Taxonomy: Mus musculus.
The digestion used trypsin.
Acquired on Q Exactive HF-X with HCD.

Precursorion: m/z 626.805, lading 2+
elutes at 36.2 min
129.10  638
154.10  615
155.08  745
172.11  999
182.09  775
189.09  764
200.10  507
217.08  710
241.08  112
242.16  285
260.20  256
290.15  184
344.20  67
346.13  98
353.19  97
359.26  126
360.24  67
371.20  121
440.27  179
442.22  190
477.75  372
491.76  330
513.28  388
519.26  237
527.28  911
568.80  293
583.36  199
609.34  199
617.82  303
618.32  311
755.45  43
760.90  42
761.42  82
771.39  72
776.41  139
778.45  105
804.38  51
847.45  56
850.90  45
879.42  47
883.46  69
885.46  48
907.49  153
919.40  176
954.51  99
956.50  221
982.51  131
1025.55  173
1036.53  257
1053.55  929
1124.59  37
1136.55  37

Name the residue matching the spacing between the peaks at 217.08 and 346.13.
Here the gap is 129.05, a match for glutamate (E) with its residue mass of 129.04.

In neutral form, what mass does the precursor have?
1251.595 Da, calculated as (m/z − 1.00728) × 2.

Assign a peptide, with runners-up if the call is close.
1) SEEEQQYVIK [secure, 99%]

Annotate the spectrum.
| m/z | ion |
|---|---|
| 189.09 | a2 |
| 217.08 | b2 |
| 129.10 | y1-H2O |
| 1036.53 | y8 |
| 260.20 | y2 |
| 907.49 | y7 |
| 359.26 | y3 |
| 778.45 | y6 |
| 346.13 | b3 |
| 761.42 | y6-NH3 |

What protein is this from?
E3 SUMO-protein ligase ZNF451 (Znf451, Q8C0P7), residues 779 to 788; number of other genes with the same peptide: 1.

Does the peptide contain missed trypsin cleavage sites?
None were missed.

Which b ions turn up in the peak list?
b2 and b3.